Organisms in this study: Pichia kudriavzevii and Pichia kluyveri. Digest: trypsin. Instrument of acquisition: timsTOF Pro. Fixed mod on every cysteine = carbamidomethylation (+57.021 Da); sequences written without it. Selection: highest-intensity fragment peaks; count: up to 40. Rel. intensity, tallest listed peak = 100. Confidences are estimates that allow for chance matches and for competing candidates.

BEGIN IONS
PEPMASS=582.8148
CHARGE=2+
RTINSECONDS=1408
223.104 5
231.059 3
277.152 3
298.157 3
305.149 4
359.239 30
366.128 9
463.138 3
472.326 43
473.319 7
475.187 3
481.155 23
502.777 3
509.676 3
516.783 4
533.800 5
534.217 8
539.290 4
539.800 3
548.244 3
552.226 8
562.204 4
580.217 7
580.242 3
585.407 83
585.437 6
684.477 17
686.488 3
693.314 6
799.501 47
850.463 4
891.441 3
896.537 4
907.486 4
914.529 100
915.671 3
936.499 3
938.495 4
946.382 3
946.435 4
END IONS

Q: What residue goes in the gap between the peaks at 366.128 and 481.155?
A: With a residue mass of 115.027, aspartate (D) matches the gap of 115.027.

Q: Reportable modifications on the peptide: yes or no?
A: Negative.

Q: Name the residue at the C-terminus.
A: Arginine (R)

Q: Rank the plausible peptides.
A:
1. SYDDVLIALR (confidence 99%)

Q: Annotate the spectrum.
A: 223.104 -> a2; 231.059 -> DD internal; 359.239 -> y3; 366.128 -> b3; 472.326 -> y4; 481.155 -> b4; 585.407 -> y5; 684.477 -> y6; 693.314 -> b6; 799.501 -> y7; 914.529 -> y8

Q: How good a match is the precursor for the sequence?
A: m/z calculated: 582.8166. Resulting error: -3.1 ppm.

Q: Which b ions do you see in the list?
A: b3, b4 and b6.

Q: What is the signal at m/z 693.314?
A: What appears at m/z 693.314 is b6, namely the first 6 residues (SYDDVL), charge 1+.